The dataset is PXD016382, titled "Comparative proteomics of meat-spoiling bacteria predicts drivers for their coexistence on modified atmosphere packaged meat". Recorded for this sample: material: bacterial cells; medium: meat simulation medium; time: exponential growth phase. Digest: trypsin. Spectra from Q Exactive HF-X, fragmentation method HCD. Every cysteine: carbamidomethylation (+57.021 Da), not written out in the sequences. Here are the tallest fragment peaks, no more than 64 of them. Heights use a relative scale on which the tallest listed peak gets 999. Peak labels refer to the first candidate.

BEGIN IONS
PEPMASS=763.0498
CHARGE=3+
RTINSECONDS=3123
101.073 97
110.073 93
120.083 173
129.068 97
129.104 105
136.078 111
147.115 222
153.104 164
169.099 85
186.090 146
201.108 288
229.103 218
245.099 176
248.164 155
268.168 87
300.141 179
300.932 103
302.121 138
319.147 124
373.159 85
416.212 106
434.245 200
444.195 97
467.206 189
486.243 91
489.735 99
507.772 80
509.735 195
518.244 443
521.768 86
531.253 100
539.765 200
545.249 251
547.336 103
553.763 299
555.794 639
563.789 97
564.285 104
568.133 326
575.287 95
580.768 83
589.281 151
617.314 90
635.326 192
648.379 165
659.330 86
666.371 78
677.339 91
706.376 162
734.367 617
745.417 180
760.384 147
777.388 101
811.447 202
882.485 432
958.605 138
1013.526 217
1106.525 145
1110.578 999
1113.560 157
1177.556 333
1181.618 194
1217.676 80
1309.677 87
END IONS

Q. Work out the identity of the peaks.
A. 147.115 = y1 +K | 248.164 = y2 +T | 434.245 = y3 +W | 547.336 = y4 +L | 648.379 = y5 +T | 811.447 = y6 +Y | 882.485 = y7 +A | 1013.526 = y8 +M | 1110.578 = y9 +P | 555.794 = y9++ | 1181.618 = y10 +A | 1309.677 = y12 +GA | 777.388 = y14++ +PM[Oxidation] | 186.090 = b2 +AN | 467.206 = b5 +SGH | 734.367 = b8 +PGL | 416.212 = b9++ +P | 489.735 = b10++ +M[Oxidation] | 518.244 = b11++ +G | 1106.525 = b12 +A | 553.763 = b12++ | 1177.556 = b13 +A | 589.281 = b13++ | 129.104 = y1-H2O | 509.735 = b11-NH3++ | 545.249 = b12-NH3++ | 1113.560 = b13-CH4SO | 580.768 = b13-NH3++ | 706.376 = a8 | 101.073 = int(GA-CO) | 129.068 = int(GA) | 169.099 = int(AP) | 201.108 = int(PM-CO) | 229.103 = int(PM) | 245.099 = int(PM[Oxidation]) | 268.168 = int(PGL) | 300.141 = int(APM) | 302.121 = int(PM[Oxidation]G) | 373.159 = int(PM[Oxidation]GA) | 444.195 = int(PM[Oxidation]GAA) | 564.285 = int(YTLW) | 677.339 = int(PMAYTL) | 110.073 = imm. H | 136.078 = imm. Y

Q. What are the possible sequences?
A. ANSGHPGLPM[Oxidation]GAAPMAYTLWTK
Estimated confidence: 99%

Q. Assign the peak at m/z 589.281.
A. That peak, m/z 589.281, is b13++: the first 13 residues (ANSGHPGLPMGAA), charge 2+.

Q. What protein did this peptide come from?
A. Transketolase (tkt, A0AAW8R8E8, Carnobacterium divergens), residues 24 to 45; it is shared, with other genes numbering 1.

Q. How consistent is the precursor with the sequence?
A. The error is +15.3 ppm relative to the theoretical m/z of 763.0381.

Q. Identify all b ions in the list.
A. b2, b5, b8, b9, b10, b11, b12 and b13.